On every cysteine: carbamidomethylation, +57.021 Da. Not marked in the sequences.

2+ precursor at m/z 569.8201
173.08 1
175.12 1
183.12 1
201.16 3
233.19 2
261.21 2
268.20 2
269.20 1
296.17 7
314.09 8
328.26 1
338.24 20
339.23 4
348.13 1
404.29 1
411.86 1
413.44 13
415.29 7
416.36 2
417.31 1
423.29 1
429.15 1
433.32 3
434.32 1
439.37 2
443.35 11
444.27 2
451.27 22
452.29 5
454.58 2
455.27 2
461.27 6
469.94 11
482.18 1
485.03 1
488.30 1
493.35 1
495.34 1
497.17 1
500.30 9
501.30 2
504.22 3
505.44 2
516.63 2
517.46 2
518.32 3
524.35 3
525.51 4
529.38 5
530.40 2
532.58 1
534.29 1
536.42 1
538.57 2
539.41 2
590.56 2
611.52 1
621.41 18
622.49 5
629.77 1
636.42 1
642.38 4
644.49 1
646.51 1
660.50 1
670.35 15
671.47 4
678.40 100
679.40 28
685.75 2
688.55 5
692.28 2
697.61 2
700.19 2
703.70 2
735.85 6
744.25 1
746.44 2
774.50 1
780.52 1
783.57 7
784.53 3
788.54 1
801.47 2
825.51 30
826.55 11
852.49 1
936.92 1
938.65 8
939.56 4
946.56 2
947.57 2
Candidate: EALFGGLLYR, 0.99
Calculated monoisotopic mass: 1137.6182 Da; Error: +6.5 ppm; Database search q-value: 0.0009; Neutral mass: 1137.626 Da
Peak assignments: 678.40: y6, 825.51: y7, 679.40: y6+i, 451.27: y3, 338.24: y2, 621.41: y5, 670.35: b7-18, 413.44: y7^2, 443.35: b4-18, 469.94: y8^2, 826.55: y7+i, 500.30: b5-18, 314.09: b3, 938.65: y8, 783.57: b8-18, 296.17: b3-18, 461.27: b4, 688.55: b7, 622.49: y5+i, 452.29: y3+i, 671.47: b7-18+i, 939.56: y8+i, 201.16: b2, 518.32: b5, 784.53: b8-18+i, 801.47: b8, 501.30: b5-18+i, 946.56: b9-18, 444.27: b4-18+i

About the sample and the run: Conditions of this sample: organism: Lotmaria passim; material: extracellular polymeric substances with extracellular vesicles from promastigotes; time: late-log phase; extract: 100,000 x g ultracentrifugation pellet, in-gel trypsin digest. For digestion, trypsin was used. Instrument used: LTQ Orbitrap Velos. Fragmentation used: CID. Fragment tolerance: 0.5 m/z.